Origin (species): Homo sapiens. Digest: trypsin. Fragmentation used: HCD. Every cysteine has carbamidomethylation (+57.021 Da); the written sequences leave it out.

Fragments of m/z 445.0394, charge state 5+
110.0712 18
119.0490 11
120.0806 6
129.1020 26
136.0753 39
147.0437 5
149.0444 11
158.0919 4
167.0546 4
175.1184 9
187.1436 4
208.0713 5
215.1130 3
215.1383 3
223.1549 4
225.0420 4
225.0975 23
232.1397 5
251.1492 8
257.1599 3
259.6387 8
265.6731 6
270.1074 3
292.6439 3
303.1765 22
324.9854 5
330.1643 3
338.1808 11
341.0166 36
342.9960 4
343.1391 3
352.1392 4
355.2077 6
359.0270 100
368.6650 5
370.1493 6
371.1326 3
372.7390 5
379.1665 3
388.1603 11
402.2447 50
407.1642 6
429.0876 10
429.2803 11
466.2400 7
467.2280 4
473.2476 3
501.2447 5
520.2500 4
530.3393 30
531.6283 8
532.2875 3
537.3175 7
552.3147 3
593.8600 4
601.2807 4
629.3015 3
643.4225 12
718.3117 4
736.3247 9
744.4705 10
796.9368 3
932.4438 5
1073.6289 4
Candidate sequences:
#1 YSHLQPGDHLTDITLKVAGR (prob. 0.99)
Chemical formula: C98H157N29O30
Mass error: -2.0 ppm
Bond coverage: 13 of 19
Protein match: Lysine--tRNA ligase (KARS1, Q15046)
Location: 112-131
Species: Homo sapiens
Observed mass: 2220.161 Da
Interpreted peaks:
* 402.2447 = y4
* 136.0753 = immonium Y
* 530.3393 = y5
* 225.0975 = internal-SH
* 303.1765 = y3
* 110.0712 = immonium H
* 643.4225 = y6
* 388.1603 = b3
* 429.2803 = y8 2+
* 338.1808 = internal-SHL
* 744.4705 = y7
* 175.1184 = y1
* 531.6283 = y15 3+
* 251.1492 = internal-HL
* 537.3175 = y10 2+
* 466.2400 = internal-SHLQ
* 370.1493 = b3-H2O
* 265.6731 = y5 2+
* 407.1642 = internal-PGDH
* 501.2447 = b4
* 372.7390 = y7 2+
* 232.1397 = y2
* 520.2500 = internal-PGDHL
* 187.1436 = internal-LT-CO
* 1073.6289 = y10
* 223.1549 = internal-HL-CO
* 593.8600 = y11 2+
* 158.0919 = y1-NH3
* 629.3015 = b5
* 257.1599 = y5-NH3 2+
* 270.1074 = internal-PGD
* 215.1130 = y2-NH3
* 330.1643 = internal-LTD
* 796.9368 = y15 2+
* 473.2476 = a4
* 215.1383 = internal-LT